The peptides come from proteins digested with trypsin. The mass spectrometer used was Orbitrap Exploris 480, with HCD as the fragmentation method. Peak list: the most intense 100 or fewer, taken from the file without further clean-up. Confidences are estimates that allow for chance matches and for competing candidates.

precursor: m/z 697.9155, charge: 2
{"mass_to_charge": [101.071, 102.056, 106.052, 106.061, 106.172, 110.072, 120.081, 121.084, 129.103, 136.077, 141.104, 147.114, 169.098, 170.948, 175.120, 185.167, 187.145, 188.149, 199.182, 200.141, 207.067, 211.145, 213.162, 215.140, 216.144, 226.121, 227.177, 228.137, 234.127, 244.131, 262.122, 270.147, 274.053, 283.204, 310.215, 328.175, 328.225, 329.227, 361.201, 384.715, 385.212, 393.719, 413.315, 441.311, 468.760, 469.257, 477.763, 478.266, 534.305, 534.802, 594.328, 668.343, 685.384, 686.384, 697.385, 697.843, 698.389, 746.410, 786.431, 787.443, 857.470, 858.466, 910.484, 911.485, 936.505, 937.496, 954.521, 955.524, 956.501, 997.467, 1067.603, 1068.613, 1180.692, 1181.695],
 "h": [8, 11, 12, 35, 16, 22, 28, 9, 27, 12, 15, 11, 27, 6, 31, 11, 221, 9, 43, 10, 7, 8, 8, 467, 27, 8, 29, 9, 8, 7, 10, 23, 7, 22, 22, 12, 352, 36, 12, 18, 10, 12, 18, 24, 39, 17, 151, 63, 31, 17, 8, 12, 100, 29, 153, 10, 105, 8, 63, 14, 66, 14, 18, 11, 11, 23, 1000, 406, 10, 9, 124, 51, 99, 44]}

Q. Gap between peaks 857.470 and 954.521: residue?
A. The spacing comes out at 97.051. That corresponds to proline (P), residue mass 97.053.

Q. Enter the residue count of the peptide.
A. It contains 12 residues.

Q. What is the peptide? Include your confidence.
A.
- TIILPATPNIWR (99%)

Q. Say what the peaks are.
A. 175.120 y1, 361.201 y2, 685.384 y5, 786.431 y6, 393.719 y6++, 857.470 y7, 954.521 y8, 477.763 y8++, 1067.603 y9, 534.305 y9++, 1180.692 y10, 215.140 b2, 328.225 b3, 441.311 b4, 384.715 y6-H2O++, 936.505 y8-H2O, 937.496 y8-NH3, 468.760 y8-H2O++, 310.215 b3-H2O, 187.145 a2, 413.315 a4, 141.104 int PA-CO, 169.098 int PA, 199.182 int II-CO, 200.141 int NI-CO, 211.145 int LP, 227.177 int II, 228.137 int NI, 270.147 int PAT, 594.328 int PATPNI, 188.149 a2 iso1, 216.144 b2 iso1, 329.227 b3 iso1, 469.257 y8-H2O++ iso1, 478.266 y8++ iso1, 534.802 y9++ iso1, 686.384 y5 iso1, 858.466 y7 iso1, 955.524 y8 iso1, 1068.613 y9 iso1, 1181.695 y10 iso1